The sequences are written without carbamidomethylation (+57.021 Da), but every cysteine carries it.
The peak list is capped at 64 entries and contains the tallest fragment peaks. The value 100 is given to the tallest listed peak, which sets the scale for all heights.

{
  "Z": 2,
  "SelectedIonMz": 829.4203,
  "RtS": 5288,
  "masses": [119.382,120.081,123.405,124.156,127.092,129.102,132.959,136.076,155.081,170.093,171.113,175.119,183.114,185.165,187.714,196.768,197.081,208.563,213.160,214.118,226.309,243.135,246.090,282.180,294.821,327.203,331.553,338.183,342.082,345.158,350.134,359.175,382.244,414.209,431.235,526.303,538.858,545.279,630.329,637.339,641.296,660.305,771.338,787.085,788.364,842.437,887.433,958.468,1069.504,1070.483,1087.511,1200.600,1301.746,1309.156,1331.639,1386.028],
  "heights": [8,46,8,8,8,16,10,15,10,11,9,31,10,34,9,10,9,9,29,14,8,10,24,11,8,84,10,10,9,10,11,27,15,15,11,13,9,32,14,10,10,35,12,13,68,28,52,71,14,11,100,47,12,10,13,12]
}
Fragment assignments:
- int AV, 171.113
- y1, 175.119
- a2, 185.165
- b2, 213.160
- int VN, 214.118
- int LE, 243.135
- int NM, 246.090
- b3, 327.203
- int VNM, 345.158
- int NML, 359.175
- y3-NH3, 414.209
- y3, 431.235
- y4, 545.279
- y5, 660.305
- y6-NH3, 771.338
- y6, 788.364
- y7, 887.433
- y8, 958.468
- y9-H2O, 1069.504
- y9-NH3, 1070.483
- y9, 1087.511
- y10, 1200.600
- y11, 1331.639
Peptide call: LVNMLEAVQDNQQR (very high)
Modifications: none | Molecular formula: C68H116N22O24S | Error: +0.4 ppm | Bond coverage: 11 of 13 | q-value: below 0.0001 | Source protein: Caveolae associated protein 2a (cavin2a, A0A8P4K539) | Precursor neutral mass: 1656.826 Da | Order not fixed by the main ion series: L1-V2

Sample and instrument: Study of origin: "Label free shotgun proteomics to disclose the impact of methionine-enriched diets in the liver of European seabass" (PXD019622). Derived from Dicentrarchus labrax. Experimental condition: material: liver; time: 85 days of feeding. Digestion of the proteins employed trypsin. Source instrument: Q Exactive.